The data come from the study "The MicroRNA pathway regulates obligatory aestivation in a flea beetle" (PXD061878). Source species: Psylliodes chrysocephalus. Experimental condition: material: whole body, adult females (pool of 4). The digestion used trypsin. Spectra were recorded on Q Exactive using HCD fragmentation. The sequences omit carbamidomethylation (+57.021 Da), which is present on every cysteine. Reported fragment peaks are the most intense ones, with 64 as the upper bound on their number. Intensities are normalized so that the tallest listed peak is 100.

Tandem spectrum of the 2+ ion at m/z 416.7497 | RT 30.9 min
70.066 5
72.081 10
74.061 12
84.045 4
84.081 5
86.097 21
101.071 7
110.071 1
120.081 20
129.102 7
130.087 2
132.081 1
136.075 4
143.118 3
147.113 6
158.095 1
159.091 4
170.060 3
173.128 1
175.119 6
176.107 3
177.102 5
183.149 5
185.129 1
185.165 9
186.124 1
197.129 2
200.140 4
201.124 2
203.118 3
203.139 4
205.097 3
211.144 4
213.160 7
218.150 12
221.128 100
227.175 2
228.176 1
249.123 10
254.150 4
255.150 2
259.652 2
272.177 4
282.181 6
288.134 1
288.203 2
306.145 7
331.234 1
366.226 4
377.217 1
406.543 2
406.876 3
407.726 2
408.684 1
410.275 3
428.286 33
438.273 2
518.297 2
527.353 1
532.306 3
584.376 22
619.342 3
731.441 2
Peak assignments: 70.066 P immonium | 72.081 V immonium | 74.061 a1 | 84.081 K-17 immonium | 86.097 L/I immonium | 120.081 F immonium | 129.102 y1-18 | 130.087 y1-17 | 147.113 y1 | 177.102 internal FG-28 | 183.149 internal PI-28 | 185.129 internal IA | 197.129 internal VP | 200.140 y2-18 | 201.124 y2-17 | 205.097 internal FG | 211.144 internal PI | 218.150 y2 | 221.128 a2 | 249.123 b2 | 254.150 internal GVP | 282.181 internal PIA | 288.134 b3-18 | 306.145 b3 | 331.234 y3 | 366.226 y7^2 | 410.275 y4-18 | 428.286 y4 | 527.353 y5 | 584.376 y6 | 731.441 y7
Peptide: TFGVPIAK (secure, 99%)
Modifications: none
Chemical formula: C40H65N9O10
Calculated monoisotopic mass: 831.4854 Da
Error: -0.7 ppm
Intensity explained: 77%
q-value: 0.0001